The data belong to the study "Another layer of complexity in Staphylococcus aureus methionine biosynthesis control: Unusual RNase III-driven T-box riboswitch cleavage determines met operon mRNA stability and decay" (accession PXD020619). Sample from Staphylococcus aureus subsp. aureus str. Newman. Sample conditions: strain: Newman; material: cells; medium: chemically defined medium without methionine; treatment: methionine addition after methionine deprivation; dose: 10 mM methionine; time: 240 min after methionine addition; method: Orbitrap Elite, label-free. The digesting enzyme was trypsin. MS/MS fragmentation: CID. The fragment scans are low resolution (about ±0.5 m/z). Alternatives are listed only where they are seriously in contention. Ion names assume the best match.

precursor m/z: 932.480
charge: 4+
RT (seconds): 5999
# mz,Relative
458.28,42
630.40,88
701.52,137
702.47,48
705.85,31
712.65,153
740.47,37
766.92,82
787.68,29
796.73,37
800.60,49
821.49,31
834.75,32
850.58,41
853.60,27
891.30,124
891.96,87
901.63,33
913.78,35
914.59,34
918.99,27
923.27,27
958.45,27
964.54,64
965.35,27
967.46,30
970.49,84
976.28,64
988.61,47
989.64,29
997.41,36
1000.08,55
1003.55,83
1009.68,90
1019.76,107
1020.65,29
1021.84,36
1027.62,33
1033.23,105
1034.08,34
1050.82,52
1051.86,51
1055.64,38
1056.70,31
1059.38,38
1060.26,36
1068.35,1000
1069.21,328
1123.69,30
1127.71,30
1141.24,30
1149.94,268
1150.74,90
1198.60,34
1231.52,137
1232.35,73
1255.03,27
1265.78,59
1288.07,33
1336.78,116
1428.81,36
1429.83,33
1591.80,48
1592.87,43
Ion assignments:
458.28	y4
630.40	y6
701.52	y7
800.60	y8
901.63	y9
988.61	y10
1068.35	y21(2+)
1149.94	y22(2+)
1231.52	y23(2+)
1336.78	y25(2+)
740.47	b6
853.60	b7
1055.64	b9
1265.78	b11
1428.81	b12
1591.80	b13
1009.68	b27(3+)
1033.23	b28(3+)
970.49	y10-18
702.47	y7+i
989.64	y10+i
1056.70	b9+i
1429.83	b12+i
1592.87	b13+i
Call: AKETFYITTPIYYPSGN(+0.98)LHIGHAYSTVAGDVIAR 0.55 or AKETFYITTPIYYPSGNLHIGHAYSTVAGDVIAR as its M+1 isotope 0.15 or something unlisted 0.30